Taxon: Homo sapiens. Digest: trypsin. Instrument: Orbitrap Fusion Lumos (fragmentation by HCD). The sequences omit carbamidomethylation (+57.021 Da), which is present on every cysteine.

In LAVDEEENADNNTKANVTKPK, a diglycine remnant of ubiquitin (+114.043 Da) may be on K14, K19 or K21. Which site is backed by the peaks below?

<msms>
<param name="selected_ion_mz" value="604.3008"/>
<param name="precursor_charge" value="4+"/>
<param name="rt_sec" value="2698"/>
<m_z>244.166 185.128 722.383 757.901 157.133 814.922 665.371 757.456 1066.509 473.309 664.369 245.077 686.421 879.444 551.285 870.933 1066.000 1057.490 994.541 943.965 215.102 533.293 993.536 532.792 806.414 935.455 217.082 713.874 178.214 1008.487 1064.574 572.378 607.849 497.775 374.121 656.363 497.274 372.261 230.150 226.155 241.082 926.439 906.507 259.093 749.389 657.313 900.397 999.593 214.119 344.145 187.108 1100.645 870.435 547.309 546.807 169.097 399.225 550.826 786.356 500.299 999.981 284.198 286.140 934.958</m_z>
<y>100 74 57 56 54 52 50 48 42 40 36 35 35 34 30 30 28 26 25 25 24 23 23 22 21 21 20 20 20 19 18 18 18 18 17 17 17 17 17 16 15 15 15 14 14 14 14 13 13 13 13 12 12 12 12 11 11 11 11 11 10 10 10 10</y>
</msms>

Result: site K14, LAVDEEENADNNTK(+114.04)ANVTKPK. When tested against y(4) at 473.309, y(5) at 572.378 and y(7) at 757.456, the placement at K14 holds and the placement at K19 does not. y(2) at 244.166, y(4) at 473.309 and y(7) at 757.456: consistent with K14, not with K21.

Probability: 99%
Interpreted peaks: a(2) (157.13), b(2) (185.13), internal VD-CO (187.11), internal NV (214.12), internal VD (215.10), internal DE-CO (217.08), y(2)-H2O (226.16), internal TK (230.15), internal EE-H2O (241.08), y(2) (244.17), internal DE (245.08), internal EE (259.09), b(3) (284.20), internal AVD (286.14), internal VDE (344.15), y(3) (372.26), internal DEE (374.12), b(4) (399.23), y(4) (473.31), y(8)++ (500.30), y(9)++ (550.83), y(5) (572.38), y(10)++ (607.85), b(6) (657.31), y(6) (686.42), y(12)-NH3++ (713.87), y(12)++ (722.38), y(13)-NH3++ (749.39), y(7) (757.46), y(13)++ (757.90), b(7) (786.36), y(14)-NH3++ (806.41), y(14)++ (814.92), y(15)-H2O++ (870.44), y(15)-NH3++ (870.93), y(15)++ (879.44), b(8) (900.40), y(16)-H2O++ (934.96), y(16)-NH3++ (935.46), y(16)++ (943.97), y(8) (999.59), y(17)-NH3++ (999.98), y(17)++ (1008.49), y(18)-NH3++ (1057.49), y(18)++ (1066.00), y(18)++ M+1 (1066.51), y(9) (1100.65)